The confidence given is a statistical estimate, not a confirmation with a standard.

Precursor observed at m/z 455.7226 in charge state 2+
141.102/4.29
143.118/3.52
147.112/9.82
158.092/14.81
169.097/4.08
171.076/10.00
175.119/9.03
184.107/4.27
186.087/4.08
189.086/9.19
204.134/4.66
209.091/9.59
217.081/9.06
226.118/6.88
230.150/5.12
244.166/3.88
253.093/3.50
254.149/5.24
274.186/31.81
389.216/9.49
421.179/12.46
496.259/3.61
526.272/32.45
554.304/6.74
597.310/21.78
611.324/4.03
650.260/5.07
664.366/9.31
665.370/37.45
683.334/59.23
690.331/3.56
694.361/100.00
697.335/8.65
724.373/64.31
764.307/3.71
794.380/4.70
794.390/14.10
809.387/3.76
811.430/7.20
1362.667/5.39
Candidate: TDPAHDVR, 0.99
Modified residues: none; Formula: C37H59N13O14; Monoisotopic mass: 909.4304 Da; Bond coverage: 7 of 7; Precursor neutral mass: 909.431 Da
Annotated peaks:
| m/z | ion |
|---|---|
| 694.361 | y6 |
| 526.272 | y4 |
| 274.186 | y2 |
| 597.310 | y5 |
| 158.092 | y1-NH3 |
| 421.179 | internal DPAH |
| 389.216 | y3 |
| 189.086 | a2 |
| 217.081 | b2 |
| 175.119 | y1 |
| 141.102 | internal PA-CO |
| 169.097 | internal PA |
| 809.387 | y7 |
| 253.093 | internal HD |

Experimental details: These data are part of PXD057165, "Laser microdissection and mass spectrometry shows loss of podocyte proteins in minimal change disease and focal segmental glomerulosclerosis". The biological source of the sample is Homo sapiens. Sample conditions: material: kidney glomeruli (laser-microdissected, FFPE biopsy); clinical group: membranous nephropathy. Protease used: trypsin. Instrument used: Q Exactive.